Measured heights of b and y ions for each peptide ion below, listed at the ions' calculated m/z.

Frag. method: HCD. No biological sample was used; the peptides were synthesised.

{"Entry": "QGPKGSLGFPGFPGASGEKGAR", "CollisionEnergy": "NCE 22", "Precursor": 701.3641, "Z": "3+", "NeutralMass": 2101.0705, "masses": [465.244, 587.306, 615.815, 872.462, 929.480], "heights": [100, 20, 60, 20, 60], "assignment": ["y10^2", "b12^2", "y13^2", "b9", "y10"]}

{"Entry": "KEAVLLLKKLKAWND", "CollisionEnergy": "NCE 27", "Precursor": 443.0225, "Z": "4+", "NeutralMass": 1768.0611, "masses": [134.045, 248.088, 258.145, 327.713, 329.182, 410.252, 428.250, 445.974, 501.790, 508.001, 512.350, 541.334, 546.015, 558.332, 568.892, 614.874, 632.939, 633.299, 654.419, 668.458, 671.416, 761.498, 767.503, 874.478, 895.598], "heights": [100, 4, 11, 2, 21, 12, 74, 5, 5, 31, 6, 68, 38, 15, 7, 19, 7, 2, 20, 4, 7, 4, 6, 3, 2], "assignment": ["y1", "y2", "b2", "b6^2", "b3", "y10^3", "b4", "b12^3", "y8^2", "b13^3", "b9^2", "b5", "b14^3", "y9^2", "b10^2", "y10^2", "b11^2", "y5", "b6", "b12^2", "y11^2", "b13^2", "b7", "y7", "b8"]}

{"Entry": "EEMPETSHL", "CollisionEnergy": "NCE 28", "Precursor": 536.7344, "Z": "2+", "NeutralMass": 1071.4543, "masses": [259.092, 269.161, 342.172, 356.193, 390.133, 407.692, 457.241, 586.283, 683.336, 814.376], "heights": [41, 9, 74, 5, 4, 15, 10, 8, 100, 22], "assignment": ["b2", "y2", "y6^2", "y3", "b3", "y7^2", "y4", "y5", "y6", "y7"]}

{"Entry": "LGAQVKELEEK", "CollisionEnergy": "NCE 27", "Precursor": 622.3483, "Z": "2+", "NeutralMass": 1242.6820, "masses": [147.113, 171.113, 242.150, 276.155, 370.208, 405.198, 437.748, 469.277, 484.774, 501.777, 518.282, 537.295, 549.295, 565.806, 597.372, 647.325, 726.414, 775.420, 839.499, 874.488, 968.541, 1002.547, 1073.584, 1097.584, 1130.605], "heights": [30, 19, 11, 66, 26, 10, 1, 23, 2, 19, 17, 54, 4, 100, 6, 24, 17, 55, 12, 42, 52, 13, 7, 22, 9], "assignment": ["y1", "b2", "b3", "y2", "b4", "y3", "y7^2", "b5", "b9^2", "y8^2", "y4", "y9^2", "b10^2", "y10^2", "b6", "y5", "b7", "y6", "b8", "y7", "b9", "y8", "y9", "b10", "y10"]}

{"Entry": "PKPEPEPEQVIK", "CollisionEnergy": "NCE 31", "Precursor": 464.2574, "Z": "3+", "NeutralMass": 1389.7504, "masses": [147.113, 226.155, 226.629, 260.197, 275.155, 323.208, 339.676, 357.213, 359.265, 388.203, 452.250, 452.724, 470.261, 487.324, 516.753, 549.303, 566.288, 583.309, 616.366, 647.356, 678.346, 713.419, 842.462, 939.515], "heights": [19, 18, 3, 8, 26, 7, 41, 66, 6, 3, 34, 2, 3, 13, 4, 3, 2, 1, 14, 2, 11, 100, 2, 4], "assignment": ["y1", "b2", "b4^2", "y2", "b5^2", "b3", "b6^2", "y6^2", "y3", "b7^2", "b4", "b8^2", "y8^2", "y4", "b9^2", "b5", "b10^2", "y10^2", "y5", "y11^2", "b6", "y6", "y7", "y8"]}

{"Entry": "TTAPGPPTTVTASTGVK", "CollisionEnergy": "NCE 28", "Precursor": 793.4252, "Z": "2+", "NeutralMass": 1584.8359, "masses": [203.103, 428.214, 531.295, 579.822, 608.333, 656.859, 663.367, 692.378, 762.436, 863.483, 964.531, 1061.584, 1158.636, 1215.658, 1312.711], "heights": [1, 1, 1, 45, 4, 100, 3, 26, 2, 2, 1, 8, 7, 6, 8], "assignment": ["b2", "b5", "y11^2", "y12^2", "y13^2", "y14^2", "y7", "y15^2", "y8", "y9", "y10", "y11", "y12", "y13", "y14"]}